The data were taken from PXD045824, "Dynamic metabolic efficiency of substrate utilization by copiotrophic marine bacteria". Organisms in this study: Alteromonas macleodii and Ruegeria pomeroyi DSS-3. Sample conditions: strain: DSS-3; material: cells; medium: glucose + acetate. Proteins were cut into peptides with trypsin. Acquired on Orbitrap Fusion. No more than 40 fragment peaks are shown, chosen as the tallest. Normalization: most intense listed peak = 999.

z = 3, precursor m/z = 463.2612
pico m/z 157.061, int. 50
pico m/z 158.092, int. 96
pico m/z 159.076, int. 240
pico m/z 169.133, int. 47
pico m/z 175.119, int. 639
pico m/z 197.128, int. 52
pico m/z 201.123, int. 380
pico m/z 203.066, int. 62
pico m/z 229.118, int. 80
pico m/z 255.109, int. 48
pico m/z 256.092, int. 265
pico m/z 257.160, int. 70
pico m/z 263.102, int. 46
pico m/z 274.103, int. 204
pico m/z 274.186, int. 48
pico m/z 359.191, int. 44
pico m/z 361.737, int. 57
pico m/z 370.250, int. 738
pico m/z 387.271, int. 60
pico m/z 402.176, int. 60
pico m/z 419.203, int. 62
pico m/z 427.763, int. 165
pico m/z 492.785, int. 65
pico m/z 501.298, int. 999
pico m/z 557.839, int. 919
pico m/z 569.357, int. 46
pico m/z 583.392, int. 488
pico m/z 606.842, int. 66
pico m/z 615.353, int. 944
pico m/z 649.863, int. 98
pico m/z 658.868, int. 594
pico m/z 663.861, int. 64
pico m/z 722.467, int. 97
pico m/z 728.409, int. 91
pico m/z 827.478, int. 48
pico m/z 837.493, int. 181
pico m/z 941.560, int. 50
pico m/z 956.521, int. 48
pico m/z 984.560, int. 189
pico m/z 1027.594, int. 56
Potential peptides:
1) ASDIFDRPVLVR - 0.99
Mods: none | Chemical formula: C62H102N18O18 | Error: -0.1 ppm | Matched intensity: 93% | Source protein: Endonuclease GajA/Old nuclease/RecF-like AAA domain-containing protein (SPO1693, Q5LSS3) | Protein's organism: Ruegeria pomeroyi | Neutral mass: 1386.762 Da | Order taken from the database: P8-V9
Ion assignments: [(158.092, "y1-NH3"), (159.076, "b2"), (169.133, "internal PV-CO"), (175.119, "y1"), (197.128, "internal PV"), (201.123, "internal DI-CO"), (203.066, "internal SD"), (229.118, "internal DI"), (256.092, "b3-H2O"), (257.160, "y2-NH3"), (263.102, "internal FD"), (274.103, "b3"), (274.186, "y2"), (361.737, "y6-NH3^2"), (370.250, "y6^2"), (387.271, "y3"), (419.203, "internal FDR"), (427.763, "y7^2"), (492.785, "y8-NH3^2"), (501.298, "y8^2"), (557.839, "y9^2"), (583.392, "y5"), (606.842, "y10-NH3^2"), (615.353, "y10^2"), (649.863, "y11-H2O^2"), (658.868, "y11^2"), (722.467, "y6-NH3"), (837.493, "y7-NH3"), (984.560, "y8-NH3")]